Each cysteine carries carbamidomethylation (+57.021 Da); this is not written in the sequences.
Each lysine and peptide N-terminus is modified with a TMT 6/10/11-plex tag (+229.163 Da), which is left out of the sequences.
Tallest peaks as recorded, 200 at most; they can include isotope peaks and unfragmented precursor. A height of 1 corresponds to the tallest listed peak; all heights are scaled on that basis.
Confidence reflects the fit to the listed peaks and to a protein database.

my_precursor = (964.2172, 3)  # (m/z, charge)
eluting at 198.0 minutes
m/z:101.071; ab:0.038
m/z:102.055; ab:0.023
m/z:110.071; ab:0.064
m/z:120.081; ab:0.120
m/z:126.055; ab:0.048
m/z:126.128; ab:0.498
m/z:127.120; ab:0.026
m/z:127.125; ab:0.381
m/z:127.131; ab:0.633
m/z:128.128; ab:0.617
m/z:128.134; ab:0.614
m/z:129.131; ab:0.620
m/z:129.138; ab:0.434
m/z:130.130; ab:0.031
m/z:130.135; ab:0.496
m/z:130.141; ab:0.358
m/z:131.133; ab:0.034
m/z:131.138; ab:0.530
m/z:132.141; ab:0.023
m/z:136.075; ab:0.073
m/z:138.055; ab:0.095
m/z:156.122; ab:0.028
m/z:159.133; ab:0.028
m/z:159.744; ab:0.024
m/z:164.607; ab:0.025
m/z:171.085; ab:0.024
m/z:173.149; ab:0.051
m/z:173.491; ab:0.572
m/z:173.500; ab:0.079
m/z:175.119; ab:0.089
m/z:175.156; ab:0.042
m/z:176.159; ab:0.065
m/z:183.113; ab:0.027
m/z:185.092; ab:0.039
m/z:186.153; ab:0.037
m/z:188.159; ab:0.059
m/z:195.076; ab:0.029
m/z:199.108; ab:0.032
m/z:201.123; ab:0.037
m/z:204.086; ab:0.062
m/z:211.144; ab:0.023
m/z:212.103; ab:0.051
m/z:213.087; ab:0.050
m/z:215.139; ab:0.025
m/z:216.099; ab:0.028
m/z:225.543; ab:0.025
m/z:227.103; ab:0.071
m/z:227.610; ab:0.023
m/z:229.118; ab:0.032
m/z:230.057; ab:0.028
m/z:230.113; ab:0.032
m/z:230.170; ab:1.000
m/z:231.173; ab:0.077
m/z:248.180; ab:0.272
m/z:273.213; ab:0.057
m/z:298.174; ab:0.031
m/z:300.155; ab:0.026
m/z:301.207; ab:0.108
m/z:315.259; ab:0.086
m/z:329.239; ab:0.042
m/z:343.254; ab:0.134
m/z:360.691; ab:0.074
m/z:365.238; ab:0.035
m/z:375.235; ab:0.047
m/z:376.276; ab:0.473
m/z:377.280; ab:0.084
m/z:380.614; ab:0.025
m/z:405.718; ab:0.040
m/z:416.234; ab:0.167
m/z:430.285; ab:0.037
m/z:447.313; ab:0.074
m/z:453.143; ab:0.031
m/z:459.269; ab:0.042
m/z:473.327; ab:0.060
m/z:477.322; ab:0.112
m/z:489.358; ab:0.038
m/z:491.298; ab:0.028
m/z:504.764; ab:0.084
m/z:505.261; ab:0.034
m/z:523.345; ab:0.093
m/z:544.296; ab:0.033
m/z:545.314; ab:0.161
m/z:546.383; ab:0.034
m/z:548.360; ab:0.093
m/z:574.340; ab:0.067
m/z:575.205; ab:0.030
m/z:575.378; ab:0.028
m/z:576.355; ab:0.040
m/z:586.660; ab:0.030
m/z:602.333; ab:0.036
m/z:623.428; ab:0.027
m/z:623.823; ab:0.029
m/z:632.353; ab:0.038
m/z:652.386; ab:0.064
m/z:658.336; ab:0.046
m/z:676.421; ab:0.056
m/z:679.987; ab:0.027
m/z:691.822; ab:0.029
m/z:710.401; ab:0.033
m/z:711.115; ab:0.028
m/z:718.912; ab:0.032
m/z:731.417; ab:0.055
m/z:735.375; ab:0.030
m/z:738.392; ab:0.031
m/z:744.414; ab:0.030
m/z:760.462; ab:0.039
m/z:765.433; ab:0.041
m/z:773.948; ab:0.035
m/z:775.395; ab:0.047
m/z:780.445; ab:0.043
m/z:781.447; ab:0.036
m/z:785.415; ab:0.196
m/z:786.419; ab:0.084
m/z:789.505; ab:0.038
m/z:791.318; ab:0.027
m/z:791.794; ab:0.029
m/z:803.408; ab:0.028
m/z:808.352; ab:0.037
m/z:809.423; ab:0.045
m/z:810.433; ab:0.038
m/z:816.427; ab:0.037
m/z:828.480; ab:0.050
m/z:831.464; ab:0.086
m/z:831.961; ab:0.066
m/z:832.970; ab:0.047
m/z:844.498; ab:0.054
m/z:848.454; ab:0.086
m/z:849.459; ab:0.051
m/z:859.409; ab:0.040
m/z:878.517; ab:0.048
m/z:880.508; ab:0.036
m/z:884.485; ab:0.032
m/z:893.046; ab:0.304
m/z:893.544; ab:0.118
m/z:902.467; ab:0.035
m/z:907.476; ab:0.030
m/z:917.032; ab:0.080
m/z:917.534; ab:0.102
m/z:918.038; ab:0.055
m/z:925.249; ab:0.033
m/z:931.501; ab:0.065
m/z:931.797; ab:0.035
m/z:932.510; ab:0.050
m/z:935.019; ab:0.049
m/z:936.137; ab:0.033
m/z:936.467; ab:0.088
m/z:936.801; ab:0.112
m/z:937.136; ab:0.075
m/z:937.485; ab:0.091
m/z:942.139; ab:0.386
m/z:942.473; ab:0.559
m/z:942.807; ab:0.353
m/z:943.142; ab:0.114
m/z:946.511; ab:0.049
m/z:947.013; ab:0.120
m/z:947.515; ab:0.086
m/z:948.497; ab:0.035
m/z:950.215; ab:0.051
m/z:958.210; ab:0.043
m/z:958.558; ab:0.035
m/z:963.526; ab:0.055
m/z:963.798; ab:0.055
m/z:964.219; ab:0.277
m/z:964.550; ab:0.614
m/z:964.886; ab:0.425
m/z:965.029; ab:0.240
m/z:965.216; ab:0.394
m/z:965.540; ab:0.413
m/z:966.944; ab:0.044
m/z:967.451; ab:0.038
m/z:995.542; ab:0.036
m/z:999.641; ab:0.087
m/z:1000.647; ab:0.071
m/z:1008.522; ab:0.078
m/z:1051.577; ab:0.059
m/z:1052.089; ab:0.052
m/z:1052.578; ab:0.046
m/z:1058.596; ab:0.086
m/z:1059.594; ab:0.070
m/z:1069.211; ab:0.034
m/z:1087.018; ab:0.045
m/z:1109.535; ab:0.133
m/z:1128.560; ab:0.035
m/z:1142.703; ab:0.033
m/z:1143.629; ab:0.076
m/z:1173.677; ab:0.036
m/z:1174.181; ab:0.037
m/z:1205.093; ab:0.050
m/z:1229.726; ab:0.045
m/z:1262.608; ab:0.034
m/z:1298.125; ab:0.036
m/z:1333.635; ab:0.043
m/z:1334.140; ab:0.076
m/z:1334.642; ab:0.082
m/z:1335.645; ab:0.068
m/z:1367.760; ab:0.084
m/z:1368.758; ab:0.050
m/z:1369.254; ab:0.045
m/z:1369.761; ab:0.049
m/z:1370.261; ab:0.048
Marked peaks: immonium Q = 101.07, immonium E = 102.06, reporter ion = 126.13, reporter ion = 127.12, reporter ion = 127.13, reporter ion = 127.13, reporter ion = 128.13, reporter ion = 128.13, reporter ion = 129.13, reporter ion = 129.14, reporter ion = 130.13, reporter ion = 130.14, reporter ion = 130.14, reporter ion = 131.13, reporter ion = 131.14, reporter ion iso1 = 132.14, whole tag = 230.17, whole tag iso1 = 231.17, a1 = 315.26, b1 = 343.25, y1 = 376.28, y1 iso1 = 377.28, b2 = 430.29, y2 = 447.31, b3 = 545.31, y3 = 548.36, internal KDT = 574.34, y4 = 676.42, b5 = 731.42, b10-NH3^2+ = 765.43, b10^2+ = 773.95, y5 = 789.51, b11^2+ = 831.46, b11^2+ iso1 = 831.96, b6 = 844.50, y12^2+ = 917.03, y12^2+ iso1 = 917.53, y12^2+ iso2 = 918.04, b13^2+ = 946.51, precursor-H2O^3+ = 958.21, precursor^3+ = 964.22, precursor^3+ iso1 = 964.55, precursor^3+ iso2 = 964.89, precursor^3+ iso3 = 965.22, y7 = 999.64, y7 iso1 = 1000.65, b15^2+ = 1051.58, b8 = 1058.60, b8 iso1 = 1059.59, y17^2+ = 1173.68, y17^2+ iso1 = 1174.18, y9 = 1229.73
ID: ISDSVLVDMKDTEPLIQTAK, 99%
PTMs: only the fixed ones | Elemental formula: C119[13C]12H223N26[15N]3O40S | Calculated monoisotopic mass: 2889.6341 Da | Share of listed intensity explained: 51% | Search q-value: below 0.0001

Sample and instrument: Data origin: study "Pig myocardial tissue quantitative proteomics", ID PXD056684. This one is from Sus scrofa domesticus. Recorded for this sample: strain: Large White; material: myocardial tissue. Proteolysis was carried out with trypsin. Instrument: Orbitrap Fusion, HCD.